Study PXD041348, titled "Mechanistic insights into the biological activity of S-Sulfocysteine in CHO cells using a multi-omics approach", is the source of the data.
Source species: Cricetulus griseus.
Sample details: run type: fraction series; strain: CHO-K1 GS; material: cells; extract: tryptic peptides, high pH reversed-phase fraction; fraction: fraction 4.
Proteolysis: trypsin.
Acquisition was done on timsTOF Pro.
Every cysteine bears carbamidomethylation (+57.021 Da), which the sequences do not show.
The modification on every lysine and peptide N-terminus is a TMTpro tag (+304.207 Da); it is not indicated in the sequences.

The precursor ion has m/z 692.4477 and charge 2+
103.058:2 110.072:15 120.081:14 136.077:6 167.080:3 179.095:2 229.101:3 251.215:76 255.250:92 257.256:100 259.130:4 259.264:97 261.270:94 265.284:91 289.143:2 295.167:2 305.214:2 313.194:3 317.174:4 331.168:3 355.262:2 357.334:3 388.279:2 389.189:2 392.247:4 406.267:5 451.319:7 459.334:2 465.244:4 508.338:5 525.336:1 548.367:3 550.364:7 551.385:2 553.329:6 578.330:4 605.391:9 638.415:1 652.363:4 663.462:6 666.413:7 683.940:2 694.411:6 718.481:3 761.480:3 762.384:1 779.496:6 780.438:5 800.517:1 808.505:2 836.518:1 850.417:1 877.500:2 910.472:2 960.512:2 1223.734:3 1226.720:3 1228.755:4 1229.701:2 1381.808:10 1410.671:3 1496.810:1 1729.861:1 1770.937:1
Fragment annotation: y1 451.319, y2 548.367, y3 605.391, y4 718.481, b2 553.329, b3 666.413, b4 779.496, b5 836.518, b4-H2O 761.480, a2 525.336, a3 638.415, immonium F 120.081, intact tag 305.214
Top candidate: TFIIGPK, 90%
Modifications: only the fixed ones; Formula: C54[13C]14H112N10[15N]4O15; Theoretical neutral mass: 1382.8783 Da; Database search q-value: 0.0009; Precursor neutral mass: 1382.881 Da